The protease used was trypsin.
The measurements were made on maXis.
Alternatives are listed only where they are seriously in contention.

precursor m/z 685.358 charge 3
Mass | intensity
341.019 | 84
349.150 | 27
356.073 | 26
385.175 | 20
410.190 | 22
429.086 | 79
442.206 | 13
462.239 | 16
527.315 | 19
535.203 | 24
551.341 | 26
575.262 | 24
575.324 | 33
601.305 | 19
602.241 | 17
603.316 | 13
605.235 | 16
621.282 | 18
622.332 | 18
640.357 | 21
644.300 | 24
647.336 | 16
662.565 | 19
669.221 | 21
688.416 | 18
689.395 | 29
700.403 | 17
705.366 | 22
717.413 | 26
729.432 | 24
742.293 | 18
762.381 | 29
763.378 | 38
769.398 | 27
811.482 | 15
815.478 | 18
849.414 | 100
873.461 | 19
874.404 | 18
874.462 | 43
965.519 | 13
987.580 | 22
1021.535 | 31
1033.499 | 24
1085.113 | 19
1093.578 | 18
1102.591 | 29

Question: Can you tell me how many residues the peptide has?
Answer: Its length is 19 residues.

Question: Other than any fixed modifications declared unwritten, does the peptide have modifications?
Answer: No, none to report.

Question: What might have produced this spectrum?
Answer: AYNILLDAFAISGMVEQAK
Confidence: 99%

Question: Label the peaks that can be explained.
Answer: b3 at 349.150 | b4 at 462.239 | b5 at 575.324 | b6 at 688.416 | y6 at 705.366 | y7 at 762.381 | y8 at 849.414 | b8 at 874.462 | b9 at 1021.535

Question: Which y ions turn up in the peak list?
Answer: y6, y7 and y8.

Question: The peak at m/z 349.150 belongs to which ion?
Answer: m/z 349.150 is identified as b3, representing the first 3 residues (AYN), charge 1+.